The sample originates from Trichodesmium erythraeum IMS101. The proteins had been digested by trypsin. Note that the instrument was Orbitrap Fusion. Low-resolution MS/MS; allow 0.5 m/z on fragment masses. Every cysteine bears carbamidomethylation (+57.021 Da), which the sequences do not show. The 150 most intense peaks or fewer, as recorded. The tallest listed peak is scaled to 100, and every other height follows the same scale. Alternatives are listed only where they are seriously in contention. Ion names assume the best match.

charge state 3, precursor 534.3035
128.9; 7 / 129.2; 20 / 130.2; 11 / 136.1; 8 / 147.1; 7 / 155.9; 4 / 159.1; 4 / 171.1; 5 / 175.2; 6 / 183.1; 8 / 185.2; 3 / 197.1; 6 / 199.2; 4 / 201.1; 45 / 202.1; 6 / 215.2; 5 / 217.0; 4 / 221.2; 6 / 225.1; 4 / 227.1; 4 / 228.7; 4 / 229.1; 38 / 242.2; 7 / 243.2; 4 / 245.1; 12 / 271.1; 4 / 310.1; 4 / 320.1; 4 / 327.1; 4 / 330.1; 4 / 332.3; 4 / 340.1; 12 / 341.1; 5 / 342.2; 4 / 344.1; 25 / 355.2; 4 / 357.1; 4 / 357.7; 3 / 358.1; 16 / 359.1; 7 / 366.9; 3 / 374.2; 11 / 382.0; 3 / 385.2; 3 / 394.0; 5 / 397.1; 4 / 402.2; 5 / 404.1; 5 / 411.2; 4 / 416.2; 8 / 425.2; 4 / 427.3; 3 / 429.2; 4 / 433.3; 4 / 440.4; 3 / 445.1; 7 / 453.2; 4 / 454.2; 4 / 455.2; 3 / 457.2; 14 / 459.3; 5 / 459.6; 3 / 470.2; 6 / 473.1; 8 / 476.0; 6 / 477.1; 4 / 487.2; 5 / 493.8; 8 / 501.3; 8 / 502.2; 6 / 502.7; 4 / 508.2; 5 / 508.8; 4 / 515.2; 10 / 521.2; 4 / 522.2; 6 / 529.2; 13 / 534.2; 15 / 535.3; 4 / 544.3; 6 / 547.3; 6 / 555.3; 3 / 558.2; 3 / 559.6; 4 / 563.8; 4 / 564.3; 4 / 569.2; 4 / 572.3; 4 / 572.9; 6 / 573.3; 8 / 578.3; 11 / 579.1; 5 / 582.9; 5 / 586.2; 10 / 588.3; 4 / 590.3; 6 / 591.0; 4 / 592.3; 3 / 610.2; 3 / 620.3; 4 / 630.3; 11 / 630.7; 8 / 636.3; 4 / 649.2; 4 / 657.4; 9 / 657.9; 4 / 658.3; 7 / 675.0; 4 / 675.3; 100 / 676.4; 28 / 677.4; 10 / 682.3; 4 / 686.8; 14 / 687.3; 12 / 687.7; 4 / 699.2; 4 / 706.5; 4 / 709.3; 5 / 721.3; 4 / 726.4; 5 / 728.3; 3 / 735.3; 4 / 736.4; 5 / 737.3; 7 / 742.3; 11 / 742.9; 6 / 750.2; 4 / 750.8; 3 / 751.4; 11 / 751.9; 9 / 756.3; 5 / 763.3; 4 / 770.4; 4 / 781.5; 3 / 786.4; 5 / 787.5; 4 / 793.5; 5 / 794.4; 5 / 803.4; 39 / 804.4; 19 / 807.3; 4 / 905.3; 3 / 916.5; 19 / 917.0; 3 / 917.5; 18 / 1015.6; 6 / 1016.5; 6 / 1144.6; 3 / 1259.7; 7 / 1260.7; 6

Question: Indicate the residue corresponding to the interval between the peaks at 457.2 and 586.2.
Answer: Delta = 129.0; match: glutamate (E) (residue mass 129.0).

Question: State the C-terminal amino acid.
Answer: Lysine, written K.

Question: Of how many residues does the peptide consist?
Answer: It has 15 residues.

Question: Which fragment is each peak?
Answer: y7 at 675.3, a2 at 201.1, y8 at 803.4, b2 at 229.1, y7+i at 676.4, y8+i at 804.4, y9 at 916.5, y13(2+) at 686.8, b4 at 457.2, y14(2+) at 751.4, y14-H2O(2+) at 742.3, y4 at 374.2, y6 at 578.3, y12(2+) at 630.3, b5 at 586.2, y1 at 147.1, y12 at 1259.7, y12+i at 1260.7, y10 at 1015.6, y6+i at 579.1, y5 at 521.2, y11 at 1144.6

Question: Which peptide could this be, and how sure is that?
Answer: VELDEVLKPGFGGIK
How sure: 99%

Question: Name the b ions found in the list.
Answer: b2, b4 and b5.

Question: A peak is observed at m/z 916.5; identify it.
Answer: m/z 916.5 is assigned as y9, that is, the last 9 residues (LKPGFGGIK), charge 1+.

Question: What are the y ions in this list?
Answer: y1, y4, y5, y6, y7, y8, y9, y10, y11, y12, y13 and y14.

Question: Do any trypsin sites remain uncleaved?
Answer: None.